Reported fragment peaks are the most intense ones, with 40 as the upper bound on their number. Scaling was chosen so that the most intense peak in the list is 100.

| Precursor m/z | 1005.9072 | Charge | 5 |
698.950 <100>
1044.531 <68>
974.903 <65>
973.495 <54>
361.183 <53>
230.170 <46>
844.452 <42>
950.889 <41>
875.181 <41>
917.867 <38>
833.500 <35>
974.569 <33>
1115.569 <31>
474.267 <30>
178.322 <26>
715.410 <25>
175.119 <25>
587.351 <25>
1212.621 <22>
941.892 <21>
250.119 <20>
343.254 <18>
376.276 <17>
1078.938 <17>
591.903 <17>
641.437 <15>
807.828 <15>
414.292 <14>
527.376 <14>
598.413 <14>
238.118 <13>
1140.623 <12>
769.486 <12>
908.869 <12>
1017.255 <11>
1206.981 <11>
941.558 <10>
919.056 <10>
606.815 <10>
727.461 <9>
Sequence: [TMT6plex]-IALALNK[TMT6plex]VDGPDVALK[TMT6plex]DSDQVAQS[Phospho]DGEES[Phospho]PAAEEQLLGER
Match probability: 45%
Other possibilities: [TMT6plex]-IALALNK[TMT6plex]VDGPDVALK[TMT6plex]DS[Phospho]DQVAQSDGEES[Phospho]PAAEEQLLGER [45%]; [TMT6plex]-IALALNK[TMT6plex]VDGPDVALK[TMT6plex]DS[Phospho]DQVAQS[Phospho]DGEESPAAEEQLLGER [5%]
Positional isomers that this scan does not fully resolve.
Protein: Protein transport protein Sec31A (Sec31a, Q3UPL0); Residues: 503-542; Protein's organism: Mus musculus; Neutral mass: 5024.500 Da
Peak assignments for the leading candidate: 698.950 = b(9)++, 1044.531 = y(9), 974.903 = b(22)+++ iso1, 973.495 = y(8), 361.183 = y(3), 230.170 = whole tag, 844.452 = y(7), 950.889 = b(21)+++, 875.181 = b(19)+++, 917.867 = b(20)+++, 833.500 = b(12)++, 974.569 = b(22)+++, 1115.569 = y(10), 474.267 = y(4), 715.410 = y(6), 175.119 = y(1), 587.351 = y(5), 1212.621 = y(11), 343.254 = b(1), 591.903 = b(7)++, 641.437 = b(8)++, 807.828 = b(17)+++, 414.292 = b(2), 527.376 = b(3), 598.413 = b(4), 769.486 = b(16)+++, 1017.255 = b(23)+++, 606.815 = y(11)++, 727.461 = b(10)++

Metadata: The specimen is from Mus musculus. The sample: strain: C57BL/6J; material: quadriceps muscle; extract: TiO2 phosphopeptide enrichment (acetyl-lysine flow-through); sex: male; mixed groups: young, aged, aged + Corylin, pooled reference. The enzyme used for digestion was trypsin. The spectra were recorded on Orbitrap Fusion Lumos.